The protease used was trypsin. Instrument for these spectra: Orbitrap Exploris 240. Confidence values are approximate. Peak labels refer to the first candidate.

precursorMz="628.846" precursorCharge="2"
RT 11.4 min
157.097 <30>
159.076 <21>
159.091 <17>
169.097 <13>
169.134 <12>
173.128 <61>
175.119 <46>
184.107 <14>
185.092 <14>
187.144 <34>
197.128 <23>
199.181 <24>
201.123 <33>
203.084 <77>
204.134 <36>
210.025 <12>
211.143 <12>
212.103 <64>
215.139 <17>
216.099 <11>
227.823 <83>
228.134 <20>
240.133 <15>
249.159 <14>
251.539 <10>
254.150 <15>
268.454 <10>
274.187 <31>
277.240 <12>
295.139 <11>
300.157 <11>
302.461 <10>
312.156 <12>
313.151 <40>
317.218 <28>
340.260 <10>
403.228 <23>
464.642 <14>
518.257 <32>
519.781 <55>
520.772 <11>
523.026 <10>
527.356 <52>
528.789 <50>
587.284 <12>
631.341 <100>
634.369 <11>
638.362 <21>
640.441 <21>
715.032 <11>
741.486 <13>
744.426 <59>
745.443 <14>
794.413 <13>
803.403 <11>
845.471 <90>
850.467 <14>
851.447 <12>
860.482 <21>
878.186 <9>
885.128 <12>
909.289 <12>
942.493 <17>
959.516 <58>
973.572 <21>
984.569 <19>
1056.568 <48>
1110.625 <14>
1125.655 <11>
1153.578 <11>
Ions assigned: 175.12 y1; 274.19 y2; 403.23 y3; 518.26 y4; 631.34 y5; 744.43 y6; 845.47 y7; 959.52 y8; 1056.57 y9; 528.79 y9^2+; 201.12 b2; 942.49 y8-NH3; 519.78 y9-H2O^2+; 173.13 a2; 295.14 internal PNT-H2O; 313.15 internal PNT
Peptide call: LSPNTLLDEVR (0.70) / LSPNTILDEVR (0.25)